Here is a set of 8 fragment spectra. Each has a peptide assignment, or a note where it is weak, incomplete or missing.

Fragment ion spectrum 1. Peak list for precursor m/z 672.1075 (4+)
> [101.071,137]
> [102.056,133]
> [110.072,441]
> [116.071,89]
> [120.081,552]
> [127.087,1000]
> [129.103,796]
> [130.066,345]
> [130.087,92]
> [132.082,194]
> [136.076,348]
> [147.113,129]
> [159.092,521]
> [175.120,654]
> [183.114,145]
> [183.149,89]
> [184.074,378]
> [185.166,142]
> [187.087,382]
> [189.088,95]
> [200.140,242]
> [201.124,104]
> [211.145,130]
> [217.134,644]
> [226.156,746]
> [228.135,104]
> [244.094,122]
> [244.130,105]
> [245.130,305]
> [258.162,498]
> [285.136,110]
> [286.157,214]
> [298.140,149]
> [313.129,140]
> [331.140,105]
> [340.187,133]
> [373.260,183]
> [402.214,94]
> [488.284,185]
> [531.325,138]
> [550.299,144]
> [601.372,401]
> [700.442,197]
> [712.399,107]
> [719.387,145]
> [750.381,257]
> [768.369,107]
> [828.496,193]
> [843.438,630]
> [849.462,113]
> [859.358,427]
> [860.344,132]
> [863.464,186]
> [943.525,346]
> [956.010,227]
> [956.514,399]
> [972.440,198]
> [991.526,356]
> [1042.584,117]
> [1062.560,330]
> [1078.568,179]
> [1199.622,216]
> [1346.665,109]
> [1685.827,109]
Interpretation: VWSGVPFPKPLEFHAQLAEFLDR at M+2
Confidence: 0.99
Peak assignments:
- y1, 175.120
- y4, 550.299
- y6, 750.381
- y7, 863.464
- y8, 991.526
- y9, 1062.560
- y10, 1199.622
- y14++, 843.438
- y16++, 956.010
- b2, 286.157
- b10-NH3, 1078.568
- a2, 258.162
- internal SGV, 244.130
- internal WSG-H2O, 313.129
- internal WSG, 331.140
- internal PLE, 340.187
- immonium Q, 101.071
- immonium E, 102.056
- immonium H, 110.072
- immonium F, 120.081
- immonium W, 159.092
- y16++ isotope, 956.514

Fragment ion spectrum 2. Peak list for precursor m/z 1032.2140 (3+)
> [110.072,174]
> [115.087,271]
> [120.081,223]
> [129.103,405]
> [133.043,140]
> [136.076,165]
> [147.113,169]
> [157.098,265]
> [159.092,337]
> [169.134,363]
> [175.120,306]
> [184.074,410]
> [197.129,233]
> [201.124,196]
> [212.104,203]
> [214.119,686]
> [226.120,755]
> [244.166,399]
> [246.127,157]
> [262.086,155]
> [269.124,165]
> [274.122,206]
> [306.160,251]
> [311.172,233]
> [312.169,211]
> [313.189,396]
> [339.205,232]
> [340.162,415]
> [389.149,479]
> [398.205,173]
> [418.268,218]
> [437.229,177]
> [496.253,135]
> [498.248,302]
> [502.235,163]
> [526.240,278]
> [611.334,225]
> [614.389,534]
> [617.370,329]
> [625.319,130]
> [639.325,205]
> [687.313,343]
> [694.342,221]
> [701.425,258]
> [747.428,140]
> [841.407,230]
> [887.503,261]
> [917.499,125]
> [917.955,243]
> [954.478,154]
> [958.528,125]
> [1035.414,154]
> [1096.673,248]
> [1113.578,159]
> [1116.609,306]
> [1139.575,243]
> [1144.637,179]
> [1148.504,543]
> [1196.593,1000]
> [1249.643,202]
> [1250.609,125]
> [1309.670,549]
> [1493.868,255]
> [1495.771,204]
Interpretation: IWHPNVSSVTGAIC(+57.02)LDILGTAWSPVGTIK at M+2
Confidence: 0.90
Peak assignments:
- y1, 147.113
- y4, 418.268
- y6, 614.389
- y7, 701.425
- y8, 887.503
- y9, 958.528
- y11, 1116.609
- b3, 437.229
- b12, 1249.643
- b12++, 625.319
- b22++, 1196.593
- y1-H2O, 129.103
- y4-NH3++, 201.124
- internal PNV, 311.172
- internal C(+57.02)LD, 389.149
- internal PNVS, 398.205
- internal IC(+57.02)LD, 502.235
- immonium H, 110.072
- immonium C(cam), 133.043
- immonium W, 159.092

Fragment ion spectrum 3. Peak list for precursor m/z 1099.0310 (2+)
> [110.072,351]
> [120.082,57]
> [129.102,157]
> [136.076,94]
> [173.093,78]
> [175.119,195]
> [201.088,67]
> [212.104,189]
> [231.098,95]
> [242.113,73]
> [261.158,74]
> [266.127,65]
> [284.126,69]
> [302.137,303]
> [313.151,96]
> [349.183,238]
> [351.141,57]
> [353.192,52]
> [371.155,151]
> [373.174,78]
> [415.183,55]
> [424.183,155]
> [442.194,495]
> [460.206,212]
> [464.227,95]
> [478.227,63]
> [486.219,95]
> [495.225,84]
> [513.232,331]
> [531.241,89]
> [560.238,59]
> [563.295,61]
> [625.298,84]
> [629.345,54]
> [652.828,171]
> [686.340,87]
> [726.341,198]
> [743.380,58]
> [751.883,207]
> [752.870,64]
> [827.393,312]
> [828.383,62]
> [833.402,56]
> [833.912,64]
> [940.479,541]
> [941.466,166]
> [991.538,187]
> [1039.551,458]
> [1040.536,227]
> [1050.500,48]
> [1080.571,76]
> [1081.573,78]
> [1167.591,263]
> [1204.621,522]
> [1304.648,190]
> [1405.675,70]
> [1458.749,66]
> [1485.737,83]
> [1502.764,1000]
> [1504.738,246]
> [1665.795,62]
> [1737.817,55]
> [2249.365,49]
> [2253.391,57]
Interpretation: ASATEAYPTHQVLTTFESSR at M+1
Confidence: 0.99
Peak assignments:
- y1, 175.119
- y3, 349.183
- y4, 478.227
- y5, 625.298
- y6, 726.341
- y7, 827.393
- y8, 940.479
- y9, 1039.551
- y10, 1167.591
- y11, 1304.648
- y11++, 652.828
- y13, 1502.764
- y13++, 751.883
- y14, 1665.795
- y14++, 833.402
- b5, 460.206
- b6, 531.241
- y13-NH3, 1485.737
- y13-NH3++, 743.380
- b3-H2O, 212.104
- b4-H2O, 313.151
- b5-H2O, 442.194
- b6-H2O, 513.232
- internal AT, 173.093
- internal EA, 201.088
- internal TE, 231.098
- internal HQ, 266.127
- internal ATE-H2O, 284.126
- internal ATE, 302.137
- internal ATEA, 373.174
- internal PTHQ, 464.227
- internal PTHQV, 563.295
- immonium H, 110.072
- immonium F, 120.082
- immonium Y, 136.076

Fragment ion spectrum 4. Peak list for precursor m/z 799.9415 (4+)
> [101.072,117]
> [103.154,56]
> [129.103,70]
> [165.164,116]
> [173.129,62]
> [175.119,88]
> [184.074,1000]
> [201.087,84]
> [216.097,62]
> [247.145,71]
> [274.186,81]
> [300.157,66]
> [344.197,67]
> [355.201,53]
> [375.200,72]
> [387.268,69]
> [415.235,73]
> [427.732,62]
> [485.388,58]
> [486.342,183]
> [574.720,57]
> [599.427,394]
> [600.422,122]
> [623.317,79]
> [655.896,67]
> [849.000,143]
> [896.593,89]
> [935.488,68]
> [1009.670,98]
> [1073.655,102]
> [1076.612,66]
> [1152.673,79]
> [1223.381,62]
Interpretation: TNGGITVAEVTGSNVVSVAEHVLM(+15.99)TILVLVR at M+2
Confidence: 0.75
Runners-up: TN(+0.98)GGITVAEVTGSNVVSVAEHVLM(+15.99)TILVLVR at M+1, probability 0.10; none of these, probability 0.15
Peak assignments for the first candidate:
- y1, 175.119
- y2, 274.186
- y3, 387.268
- y4, 486.342
- y5, 599.427
- y9, 1073.655
- y20++, 1076.612
- b2, 216.097
- y8-CH4SO, 896.593
- y9-CH4SO, 1009.670
- internal VAE, 300.157

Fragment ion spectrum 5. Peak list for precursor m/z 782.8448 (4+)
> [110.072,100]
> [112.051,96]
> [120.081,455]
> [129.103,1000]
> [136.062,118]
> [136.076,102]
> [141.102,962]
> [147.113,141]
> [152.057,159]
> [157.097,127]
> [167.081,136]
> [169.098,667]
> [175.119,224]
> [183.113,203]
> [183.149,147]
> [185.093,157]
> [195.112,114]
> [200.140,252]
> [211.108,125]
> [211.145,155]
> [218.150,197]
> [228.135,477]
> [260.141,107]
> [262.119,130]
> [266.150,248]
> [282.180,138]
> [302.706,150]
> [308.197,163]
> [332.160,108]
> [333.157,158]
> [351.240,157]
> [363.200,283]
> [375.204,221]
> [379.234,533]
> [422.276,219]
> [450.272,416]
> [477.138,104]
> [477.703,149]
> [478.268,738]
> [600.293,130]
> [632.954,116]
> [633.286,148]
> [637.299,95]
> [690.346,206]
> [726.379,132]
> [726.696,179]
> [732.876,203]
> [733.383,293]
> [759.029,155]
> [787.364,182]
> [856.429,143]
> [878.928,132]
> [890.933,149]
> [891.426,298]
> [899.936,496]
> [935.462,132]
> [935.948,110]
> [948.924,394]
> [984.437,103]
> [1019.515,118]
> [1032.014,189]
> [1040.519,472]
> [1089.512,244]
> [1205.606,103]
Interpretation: INFAKPPSASNT(+79.97)PGHDGAFPSPS(+79.97)PDPYAK at M+1
Confidence: 0.45
Runners-up: INFAKPPS(+79.97)ASNTPGHDGAFPSPS(+79.97)PDPYAK at M+1, probability 0.20; INFAKPPSAS(+79.97)NTPGHDGAFPSPS(+79.97)PDPYAK at M+1, probability 0.20; none of these, probability 0.15
Peak assignments for the first candidate:
- y1, 147.113
- y2, 218.150
- y4, 478.268
- y6, 690.346
- y8++, 477.703
- b2, 228.135
- b3, 375.204
- y1-H2O, 129.103
- y8-H3PO4, 856.429
- b2-NH3, 211.108
- a2, 200.140
- internal FPS, 332.160
- internal NFA, 333.157
- internal PS(+79.97)PD, 477.138
- immonium H, 110.072
- immonium F, 120.081
- immonium Y, 136.076

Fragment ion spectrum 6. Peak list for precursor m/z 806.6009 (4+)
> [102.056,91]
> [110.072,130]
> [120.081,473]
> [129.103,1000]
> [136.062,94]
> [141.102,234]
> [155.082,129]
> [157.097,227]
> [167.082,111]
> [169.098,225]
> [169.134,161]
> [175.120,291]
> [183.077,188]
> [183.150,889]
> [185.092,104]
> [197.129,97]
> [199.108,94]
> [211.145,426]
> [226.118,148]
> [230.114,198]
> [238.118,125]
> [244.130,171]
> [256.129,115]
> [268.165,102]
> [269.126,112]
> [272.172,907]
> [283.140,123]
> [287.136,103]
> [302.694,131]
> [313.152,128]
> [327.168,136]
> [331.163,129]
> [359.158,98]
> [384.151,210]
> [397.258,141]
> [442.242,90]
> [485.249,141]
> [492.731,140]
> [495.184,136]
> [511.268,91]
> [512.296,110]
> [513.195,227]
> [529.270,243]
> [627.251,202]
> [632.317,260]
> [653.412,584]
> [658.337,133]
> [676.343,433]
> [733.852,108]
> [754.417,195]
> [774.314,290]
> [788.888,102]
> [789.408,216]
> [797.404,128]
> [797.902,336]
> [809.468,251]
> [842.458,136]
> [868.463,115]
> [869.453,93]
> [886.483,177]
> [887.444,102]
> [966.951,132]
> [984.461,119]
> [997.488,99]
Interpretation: GVSDKPVAPEEMS(+79.97)PHPDDTPAPLFSTS(+79.97)PR at M+2
Confidence: 0.50
Runners-up: GVSDKPVAPEEMSPHPDDT(+79.97)PAPLFSTS(+79.97)PR at M+2, probability 0.35; none of these, probability 0.15
Peak assignments for the first candidate:
- y1, 175.120
- y2, 272.172
- y5, 627.251
- y6, 774.314
- y8, 984.461
- y8++, 492.731
- b2, 157.097
- b3, 244.130
- b4, 359.158
- b8, 754.417
- y4-H3PO4, 442.242
- y5-H3PO4, 529.270
- y6-H3PO4, 676.343
- y8-H3PO4, 886.483
- b3-H2O, 226.118
- a2, 129.103
- a4, 331.163
- internal PVA, 268.165
- immonium E, 102.056
- immonium H, 110.072
- immonium F, 120.081

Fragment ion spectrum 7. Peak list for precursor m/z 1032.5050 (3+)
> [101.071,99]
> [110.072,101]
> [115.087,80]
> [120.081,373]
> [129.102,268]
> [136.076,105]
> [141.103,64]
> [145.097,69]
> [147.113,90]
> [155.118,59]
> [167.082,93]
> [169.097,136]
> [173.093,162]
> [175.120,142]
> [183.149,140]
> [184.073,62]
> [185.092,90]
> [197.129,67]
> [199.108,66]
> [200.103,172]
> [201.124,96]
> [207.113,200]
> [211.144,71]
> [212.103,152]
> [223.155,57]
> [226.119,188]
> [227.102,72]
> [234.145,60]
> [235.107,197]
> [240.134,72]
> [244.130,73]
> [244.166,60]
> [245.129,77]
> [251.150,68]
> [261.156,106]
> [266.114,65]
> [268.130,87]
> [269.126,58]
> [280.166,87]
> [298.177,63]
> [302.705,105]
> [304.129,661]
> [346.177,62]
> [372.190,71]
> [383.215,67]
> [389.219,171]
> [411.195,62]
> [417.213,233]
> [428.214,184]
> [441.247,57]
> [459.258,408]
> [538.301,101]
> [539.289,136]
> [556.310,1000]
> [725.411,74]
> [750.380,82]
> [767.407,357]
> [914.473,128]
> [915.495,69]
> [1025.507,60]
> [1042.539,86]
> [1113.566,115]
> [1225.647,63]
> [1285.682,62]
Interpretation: SFS(+79.97)LPFTTTTTTTTITSLAQFPNPPTNK at M+1
Confidence: 0.25
Runners-up: SFSLPFTTTTTTTTITS(+79.97)LAQFPNPPTNK at M+1, probability 0.20; SFSLPFTTTTTTTTIT(+79.97)SLAQFPNPPTNK at M+1, probability 0.10; SFSLPFT(+79.97)TTTTTTTITSLAQFPNPPTNK at M+1, probability 0.05; none of these, probability 0.40
Peak assignments for the first candidate:
- y1, 147.113
- y2, 261.156
- y4, 459.258
- y5, 556.310
- y7, 767.407
- y8, 914.473
- y9, 1042.539
- y10, 1113.566
- b2, 235.107
- y1-H2O, 129.102
- y2-NH3, 244.130
- y3-NH3++, 173.093
- y4-H2O, 441.247
- y5-H2O, 538.301
- y5-NH3, 539.289
- y7-NH3, 750.380
- y9-NH3, 1025.507
- b3-H3PO4, 304.129
- b4-H3PO4, 417.213
- a2, 207.113
- internal LP-CO, 183.149
- internal PT, 199.108
- internal AQ, 200.103
- internal SL, 201.124
- internal LP, 211.144
- internal PN, 212.103
- internal PF, 245.129
- internal PFT, 346.177
- immonium Q, 101.071
- immonium F, 120.081

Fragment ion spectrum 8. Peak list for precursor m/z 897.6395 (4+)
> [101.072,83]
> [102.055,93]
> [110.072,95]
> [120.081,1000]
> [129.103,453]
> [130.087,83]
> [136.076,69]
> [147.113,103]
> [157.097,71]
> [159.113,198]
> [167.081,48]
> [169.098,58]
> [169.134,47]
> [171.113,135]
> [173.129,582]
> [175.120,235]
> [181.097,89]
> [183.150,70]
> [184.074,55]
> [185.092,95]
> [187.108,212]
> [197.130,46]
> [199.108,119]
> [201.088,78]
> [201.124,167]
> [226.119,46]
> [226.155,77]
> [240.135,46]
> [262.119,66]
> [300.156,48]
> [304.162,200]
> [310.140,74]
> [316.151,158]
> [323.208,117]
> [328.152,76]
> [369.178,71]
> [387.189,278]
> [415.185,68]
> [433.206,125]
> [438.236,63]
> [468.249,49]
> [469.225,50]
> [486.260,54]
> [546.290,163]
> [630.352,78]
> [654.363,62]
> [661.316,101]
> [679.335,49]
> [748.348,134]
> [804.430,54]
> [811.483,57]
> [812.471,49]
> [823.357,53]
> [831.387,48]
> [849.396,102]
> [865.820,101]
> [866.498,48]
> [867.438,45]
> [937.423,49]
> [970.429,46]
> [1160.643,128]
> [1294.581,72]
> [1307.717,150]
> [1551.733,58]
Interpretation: TVPTESFFNFFS(+79.97)PPKAPTDDDESTTSDIEER at M+1
Confidence: 0.50
Runners-up: TVPTES(+79.97)FFNFFSPPKAPTDDDESTTSDIEER at M+1, probability 0.15; TVPT(+79.97)ESFFNFFSPPKAPTDDDESTTSDIEER at M+1, probability 0.10; TVPTESFFNFFSPPKAPTDDDES(+79.97)TTSDIEER at M+1, probability 0.05; none of these, probability 0.20
Peak assignments for the first candidate:
- y1, 175.120
- y2, 304.162
- y3, 433.206
- y4, 546.290
- y5, 661.316
- y6, 748.348
- y7, 849.396
- b2, 201.124
- y7-H2O, 831.387
- a2, 173.129
- internal PTE-H2O, 310.140
- internal SDI, 316.151
- internal PPK, 323.208
- internal PTE, 328.152
- internal PTES, 415.185
- immonium E, 102.055
- immonium F, 120.081

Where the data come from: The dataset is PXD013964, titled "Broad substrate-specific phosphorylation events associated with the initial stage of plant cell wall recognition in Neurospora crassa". This one is from Neurospora crassa. Digest: trypsin. Acquisition was done on Q Exactive.